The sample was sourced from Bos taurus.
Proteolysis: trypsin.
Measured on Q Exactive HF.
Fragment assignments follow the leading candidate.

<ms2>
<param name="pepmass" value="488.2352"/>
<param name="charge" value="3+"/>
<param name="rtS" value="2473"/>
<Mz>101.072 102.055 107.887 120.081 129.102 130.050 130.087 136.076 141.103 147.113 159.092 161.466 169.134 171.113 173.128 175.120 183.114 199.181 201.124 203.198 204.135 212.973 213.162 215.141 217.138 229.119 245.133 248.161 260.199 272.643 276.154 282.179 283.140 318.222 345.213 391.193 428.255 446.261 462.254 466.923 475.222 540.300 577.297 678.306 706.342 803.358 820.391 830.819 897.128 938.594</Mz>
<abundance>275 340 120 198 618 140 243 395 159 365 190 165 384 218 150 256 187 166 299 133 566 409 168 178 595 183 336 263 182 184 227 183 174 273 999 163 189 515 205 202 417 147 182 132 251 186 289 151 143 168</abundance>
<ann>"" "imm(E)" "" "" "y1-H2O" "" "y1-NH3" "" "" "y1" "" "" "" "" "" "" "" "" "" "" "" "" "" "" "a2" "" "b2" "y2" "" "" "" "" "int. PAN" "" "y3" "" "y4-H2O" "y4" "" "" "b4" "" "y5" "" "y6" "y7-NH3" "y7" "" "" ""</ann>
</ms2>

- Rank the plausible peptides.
  LMETPANEMTPTK
Certainty: secure

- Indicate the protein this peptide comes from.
  Cytosol aminopeptidase (LAP3, P00727), residues 202 to 214.

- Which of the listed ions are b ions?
  b2 and b4.